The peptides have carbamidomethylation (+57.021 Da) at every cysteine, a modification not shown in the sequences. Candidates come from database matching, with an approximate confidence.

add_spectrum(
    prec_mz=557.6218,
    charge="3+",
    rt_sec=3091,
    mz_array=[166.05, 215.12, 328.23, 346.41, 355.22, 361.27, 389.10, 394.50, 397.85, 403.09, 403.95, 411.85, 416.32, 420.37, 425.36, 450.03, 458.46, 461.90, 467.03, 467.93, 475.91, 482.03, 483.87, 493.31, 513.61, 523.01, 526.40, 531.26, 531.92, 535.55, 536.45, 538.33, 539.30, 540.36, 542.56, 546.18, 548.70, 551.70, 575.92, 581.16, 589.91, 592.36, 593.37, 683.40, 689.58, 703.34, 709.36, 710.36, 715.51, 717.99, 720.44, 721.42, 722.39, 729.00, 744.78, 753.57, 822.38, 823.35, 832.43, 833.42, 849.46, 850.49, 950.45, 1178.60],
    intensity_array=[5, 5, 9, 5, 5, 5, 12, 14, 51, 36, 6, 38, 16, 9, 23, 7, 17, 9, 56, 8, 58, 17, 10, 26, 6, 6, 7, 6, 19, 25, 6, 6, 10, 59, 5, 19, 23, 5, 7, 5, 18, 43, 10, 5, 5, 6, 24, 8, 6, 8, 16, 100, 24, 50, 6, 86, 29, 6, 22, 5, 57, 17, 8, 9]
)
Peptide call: TLDHNQLQEVKAGAF 99%
Chemical formula: C73H115N21O24
Calculated mass: 1669.8424 Da
Cleavages seen: 10 of 14
Protein match: Insulin-like growth factor-binding protein complex acid labile subunit (IGFALS, P35858)
Neutral mass: 1669.844 Da
Ions assigned: {"166.05": "y1+", "493.31": "y5+", "592.36": "y6+", "721.42": "y7+", "361.27": "y7++", "849.46": "y8+", "425.36": "y8++", "482.03": "y9++", "546.18": "y10++", "729.00": "y13++", "215.12": "b2+", "709.36": "b6+", "355.22": "b6++", "822.38": "b7+", "411.85": "b7++", "950.45": "b8+", "475.91": "b8++", "540.36": "b9++", "1178.60": "b10+", "589.91": "b10++", "689.58": "b12++", "717.99": "b13++", "753.57": "b14++", "832.43": "y8-NH3+", "416.32": "y8-H2O++", "531.26": "b9-H2O++", "551.70": "precursor-H2O+++", "593.37": "y6+ M+1", "710.36": "b6+ M+1", "722.39": "y7+ M+1", "823.35": "b7+ M+1", "833.42": "y8-NH3+ M+1", "850.49": "y8+ M+1"}

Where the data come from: The specimen is from Homo sapiens. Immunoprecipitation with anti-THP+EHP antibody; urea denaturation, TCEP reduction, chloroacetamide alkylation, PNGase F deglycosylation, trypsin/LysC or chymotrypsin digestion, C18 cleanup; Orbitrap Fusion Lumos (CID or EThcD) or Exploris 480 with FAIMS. Recorded for this sample: method: Orbitrap Fusion Lumos, chymotrypsin digest, CID. Enzymatic digestion was performed using chymotrypsin. For these spectra the fragmentation method was CID. Low-resolution MS/MS; allow 0.5 m/z on fragment masses.